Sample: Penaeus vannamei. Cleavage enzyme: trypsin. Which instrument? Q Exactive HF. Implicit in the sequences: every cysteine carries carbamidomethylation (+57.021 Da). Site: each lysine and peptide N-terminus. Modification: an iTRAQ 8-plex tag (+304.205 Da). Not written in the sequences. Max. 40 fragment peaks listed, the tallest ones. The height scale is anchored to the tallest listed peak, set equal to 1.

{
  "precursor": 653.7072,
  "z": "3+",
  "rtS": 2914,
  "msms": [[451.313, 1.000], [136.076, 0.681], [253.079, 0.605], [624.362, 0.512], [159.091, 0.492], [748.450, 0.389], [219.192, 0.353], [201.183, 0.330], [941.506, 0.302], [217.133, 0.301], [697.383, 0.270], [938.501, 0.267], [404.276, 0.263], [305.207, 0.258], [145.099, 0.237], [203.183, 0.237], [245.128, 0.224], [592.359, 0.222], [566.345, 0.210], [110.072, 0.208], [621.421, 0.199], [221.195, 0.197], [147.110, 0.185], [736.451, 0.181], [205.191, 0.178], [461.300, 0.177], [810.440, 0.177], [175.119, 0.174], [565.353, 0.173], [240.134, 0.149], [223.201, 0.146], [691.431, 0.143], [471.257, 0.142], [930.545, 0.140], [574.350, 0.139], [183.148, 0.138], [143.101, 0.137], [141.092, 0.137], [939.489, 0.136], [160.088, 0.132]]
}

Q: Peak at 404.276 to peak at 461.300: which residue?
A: Observed difference: 57.024. Matching residue: glycine (G). Residue mass: 57.021.

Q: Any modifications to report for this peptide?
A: None to report.

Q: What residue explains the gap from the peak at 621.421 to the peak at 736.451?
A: Subtraction gives 115.030, which matches the residue mass of aspartate (D) (115.027).

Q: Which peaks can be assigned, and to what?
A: 451.313 -> y1 | 136.076 -> Imm-Y | 624.362 -> b3 | 159.091 -> Imm-W | 938.501 -> b5 | 404.276 -> b1 | 621.421 -> y3 | 736.451 -> y4 | 461.300 -> b2 | 810.440 -> b4

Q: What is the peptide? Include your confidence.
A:
1. VGYWQLTADGIK - 99%

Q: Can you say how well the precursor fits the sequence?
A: We calculate m/z 653.7102, so the error is -4.5 ppm.

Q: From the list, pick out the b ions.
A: b1, b2, b3, b4 and b5.